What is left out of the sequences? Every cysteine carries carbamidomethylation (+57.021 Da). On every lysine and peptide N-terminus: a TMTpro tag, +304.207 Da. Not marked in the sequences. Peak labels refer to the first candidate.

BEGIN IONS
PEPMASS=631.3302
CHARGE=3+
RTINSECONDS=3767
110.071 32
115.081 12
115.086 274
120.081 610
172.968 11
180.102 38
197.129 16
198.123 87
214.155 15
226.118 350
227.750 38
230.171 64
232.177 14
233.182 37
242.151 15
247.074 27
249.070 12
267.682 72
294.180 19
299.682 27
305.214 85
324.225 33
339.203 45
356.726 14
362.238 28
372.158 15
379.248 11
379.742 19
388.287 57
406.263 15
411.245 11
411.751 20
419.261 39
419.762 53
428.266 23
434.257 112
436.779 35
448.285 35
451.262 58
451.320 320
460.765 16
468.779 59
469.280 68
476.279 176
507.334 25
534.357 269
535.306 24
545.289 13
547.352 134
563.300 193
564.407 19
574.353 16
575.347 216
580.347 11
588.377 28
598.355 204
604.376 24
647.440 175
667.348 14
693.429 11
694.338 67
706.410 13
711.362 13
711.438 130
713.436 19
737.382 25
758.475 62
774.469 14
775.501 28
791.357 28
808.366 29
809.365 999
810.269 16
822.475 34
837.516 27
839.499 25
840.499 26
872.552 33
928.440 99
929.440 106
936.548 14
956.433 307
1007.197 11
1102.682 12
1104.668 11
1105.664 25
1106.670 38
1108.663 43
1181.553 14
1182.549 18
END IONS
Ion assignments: 120.081 imm. F | 198.123 internal PQ-CO | 214.155 internal QL-CO | 226.118 internal PQ | 242.151 internal QL | 247.074 internal MD | 267.682 y2-CH4SO^2+ | 299.682 y2^2+ | 305.214 whole tag | 339.203 internal PQL | 406.263 a1 | 434.257 b1 | 436.779 y5-CH4SO^2+ | 451.320 y1 | 468.779 y5^2+ | 469.280 y5^2+ isotope | 534.357 y2-CH4SO | 535.306 a2 | 545.289 b2-H2O | 563.300 b2 | 580.347 y2-H2O | 598.355 y2 | 647.440 y3-CH4SO | 693.429 y3-H2O | 694.338 b3 | 711.438 y3 | 775.501 y4-CH4SO | 791.357 b4-H2O | 809.365 b4 | 822.475 y4-NH3 | 839.499 y4 | 840.499 y4 isotope | 872.552 y5-CH4SO | 928.440 a5 | 929.440 a5 isotope | 936.548 y5 | 956.433 b5 | 1181.553 b7 | 1182.549 b7 isotope
Plausible peptides:
1) EEMDFPQLM(+15.99)K - 99%
Modifications: oxidation on M9 | Elemental formula: C71[13C]14H136N14[15N]4O25S2 | Monoisotopic mass: 1890.9717 Da | Precursor mass error: -1.5 ppm | Intensity explained: 70% | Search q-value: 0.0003 | Precursor neutral mass: 1890.969 Da

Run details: Organism of origin: Homo sapiens. Recorded for this sample: material: cells. Digested with trypsin. The spectra were recorded with HCD fragmentation.